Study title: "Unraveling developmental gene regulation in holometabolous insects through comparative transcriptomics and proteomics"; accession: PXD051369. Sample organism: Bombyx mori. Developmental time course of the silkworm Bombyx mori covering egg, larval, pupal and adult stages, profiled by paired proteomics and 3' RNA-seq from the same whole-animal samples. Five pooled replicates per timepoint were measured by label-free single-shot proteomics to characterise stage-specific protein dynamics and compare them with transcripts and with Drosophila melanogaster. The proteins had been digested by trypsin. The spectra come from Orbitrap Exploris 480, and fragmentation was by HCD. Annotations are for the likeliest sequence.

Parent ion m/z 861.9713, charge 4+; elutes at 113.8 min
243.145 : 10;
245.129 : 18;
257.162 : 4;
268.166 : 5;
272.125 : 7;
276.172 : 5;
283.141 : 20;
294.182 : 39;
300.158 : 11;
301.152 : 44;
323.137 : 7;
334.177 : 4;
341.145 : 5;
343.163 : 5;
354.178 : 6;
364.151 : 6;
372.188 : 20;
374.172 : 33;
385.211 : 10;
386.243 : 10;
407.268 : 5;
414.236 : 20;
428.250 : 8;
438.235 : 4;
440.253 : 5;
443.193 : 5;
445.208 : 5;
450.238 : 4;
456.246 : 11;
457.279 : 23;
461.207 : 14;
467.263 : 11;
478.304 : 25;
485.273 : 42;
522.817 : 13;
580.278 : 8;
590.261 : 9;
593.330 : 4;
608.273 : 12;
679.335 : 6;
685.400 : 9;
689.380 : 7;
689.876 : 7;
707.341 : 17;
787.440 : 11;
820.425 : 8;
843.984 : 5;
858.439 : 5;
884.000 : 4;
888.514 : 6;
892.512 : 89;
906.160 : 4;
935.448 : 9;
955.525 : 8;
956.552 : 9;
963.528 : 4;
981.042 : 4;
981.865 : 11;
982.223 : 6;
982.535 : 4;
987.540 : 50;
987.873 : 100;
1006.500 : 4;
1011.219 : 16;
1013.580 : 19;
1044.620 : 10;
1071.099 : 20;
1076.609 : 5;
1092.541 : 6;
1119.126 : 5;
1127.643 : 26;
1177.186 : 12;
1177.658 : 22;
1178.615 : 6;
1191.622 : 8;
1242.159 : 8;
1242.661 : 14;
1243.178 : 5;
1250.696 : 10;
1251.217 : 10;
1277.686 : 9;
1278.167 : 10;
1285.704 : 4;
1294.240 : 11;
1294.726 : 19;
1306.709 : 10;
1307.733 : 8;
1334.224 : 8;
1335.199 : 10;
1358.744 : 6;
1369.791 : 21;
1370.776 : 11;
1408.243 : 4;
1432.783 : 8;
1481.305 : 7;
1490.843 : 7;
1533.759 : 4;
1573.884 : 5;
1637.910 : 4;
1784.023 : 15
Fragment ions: y26+++ iso1 at 987.87; y16++ at 892.51; y26+++ at 987.54; b3+ at 301.15; b5+ at 485.27; y2+ at 294.18; internal-PFE at 374.17; y20++ at 1127.64; y4+ at 478.30; a5+ at 457.28; y12+ at 1369.79; b3-H2O+ at 283.14; b4+ at 414.24; y19++ at 1071.10; y18++ at 1013.58; internal-PF at 245.13; internal-PFESFV at 707.34; y27+++ at 1011.22; y16+ at 1784.02; internal-PFES at 461.21; y9++ at 522.82; y21++ at 1177.19; internal-PFESF at 608.27; y14++ at 787.44; internal-DLA at 300.16; b5-H2O+ at 467.26; y23++ at 1294.24; a4+ at 386.24; y9+ at 1044.62; y22++ at 1250.70; internal-NK at 243.15; internal-VVDA at 385.21; y12++ at 685.40; y17++ at 956.55; b11+ at 1191.62; internal-KDLA at 428.25; b10+ at 1092.54; y24++ at 1358.74; y8+ at 888.51; internal-FES at 364.15; y20-NH3++ at 1119.13; internal-PLG at 268.17; y3+ at 407.27; y2-H2O+ at 276.17; y15++ at 843.98; internal-LDN at 343.16; internal-APFE at 445.21; y14+ at 1573.88; b8+ at 858.44; b14+ at 1533.76; internal-SFV at 334.18; y5+ at 593.33; y24+++ at 906.16; y23-NH3++ at 1285.70; y16-NH3++ at 884.00
Peptide call: GKDLAPFESFVLDNKPLGFPLDRPVVDALFK (confidence 0.99)
Mods: none
Theoretical neutral mass: 3443.8493 Da
Precursor error: +2.0 ppm
Explained intensity: 72%
Backbone bonds with an ion: 21 of 30
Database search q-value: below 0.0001
Species: Bombyx mori
Residues the ladder does not order: G1-D3, P6-F7, G18-F19, P20-D22, P24-V26, F30-K31